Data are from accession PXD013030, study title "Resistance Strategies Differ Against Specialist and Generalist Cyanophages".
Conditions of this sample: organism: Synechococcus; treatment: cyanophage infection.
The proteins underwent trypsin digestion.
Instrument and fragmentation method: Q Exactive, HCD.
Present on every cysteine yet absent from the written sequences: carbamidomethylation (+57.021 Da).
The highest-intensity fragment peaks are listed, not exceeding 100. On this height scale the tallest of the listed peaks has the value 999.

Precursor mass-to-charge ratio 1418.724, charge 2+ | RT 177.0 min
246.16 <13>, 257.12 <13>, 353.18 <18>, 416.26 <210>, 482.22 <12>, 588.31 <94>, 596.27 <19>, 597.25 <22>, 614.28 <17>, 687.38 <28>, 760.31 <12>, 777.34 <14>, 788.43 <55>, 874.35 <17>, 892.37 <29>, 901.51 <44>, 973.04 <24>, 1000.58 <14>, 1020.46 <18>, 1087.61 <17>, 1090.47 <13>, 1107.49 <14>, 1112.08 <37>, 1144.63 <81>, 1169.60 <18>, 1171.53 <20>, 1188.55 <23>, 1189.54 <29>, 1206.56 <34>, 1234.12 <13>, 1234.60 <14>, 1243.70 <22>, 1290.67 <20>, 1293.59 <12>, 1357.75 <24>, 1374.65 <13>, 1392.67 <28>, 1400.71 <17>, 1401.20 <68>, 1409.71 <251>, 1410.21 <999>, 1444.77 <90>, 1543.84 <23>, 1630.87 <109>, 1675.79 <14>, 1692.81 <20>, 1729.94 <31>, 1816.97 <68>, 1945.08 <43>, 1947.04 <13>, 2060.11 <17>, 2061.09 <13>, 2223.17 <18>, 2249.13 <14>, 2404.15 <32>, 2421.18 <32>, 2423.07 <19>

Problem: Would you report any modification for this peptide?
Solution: No, none.

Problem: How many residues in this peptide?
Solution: 27 residues.

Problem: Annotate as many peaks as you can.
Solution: 1410.21 is prec-NH3++, 1409.71 is prec-H2O++, 416.26 is y4, 1630.87 is y17, 588.31 is y6, 1444.77 is y15, 1144.63 is y12, 1816.97 is y19, 788.43 is y8, 901.51 is y9, 1945.08 is y20, 1112.08 is y22++, 1206.56 is b10, 2421.18 is b23, 2404.15 is b23-NH3, 1729.94 is y18, 1189.54 is b10-NH3, 892.37 is b7, 1392.67 is b12, 687.38 is y7, 973.04 is y20++, 1357.75 is y14, 1543.84 is y16, 1188.55 is b10-H2O, 1243.70 is y13, 597.25 is b5-NH3, 1290.67 is y25++, 1692.81 is b15, 596.27 is b5-H2O, 1020.46 is b8, 1169.60 is y23++, 2223.17 is y22, 353.18 is b3-NH3, 2060.11 is y21, 874.35 is b7-H2O, 614.28 is b5, 1087.61 is y11, 1107.49 is b9, 777.34 is b6, 1000.58 is y10, 1675.79 is b15-NH3, 2249.13 is b21, 1234.12 is y24++, 257.12 is b2, 1090.47 is b9-NH3, 1374.65 is b12-H2O, 246.16 is y2, 760.31 is b6-NH3, 482.22 is b4-NH3, 1293.59 is b11

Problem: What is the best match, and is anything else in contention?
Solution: QQIEDYDKSVSVSNVGSVLTVGDGIAR - 99%

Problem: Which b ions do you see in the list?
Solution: b2, b5, b6, b7, b8, b9, b10, b11, b12, b15, b21 and b23.

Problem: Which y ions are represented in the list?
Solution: y2, y4, y6, y7, y8, y9, y10, y11, y12, y13, y14, y15, y16, y17, y18, y19, y20, y21, y22, y23, y24 and y25.

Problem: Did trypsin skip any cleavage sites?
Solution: Cleavage did not occur after K8; the total is 1.

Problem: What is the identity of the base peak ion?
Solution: The ion at m/z 1410.21 is prec-NH3++, corresponding to the whole peptide after loss of ammonia.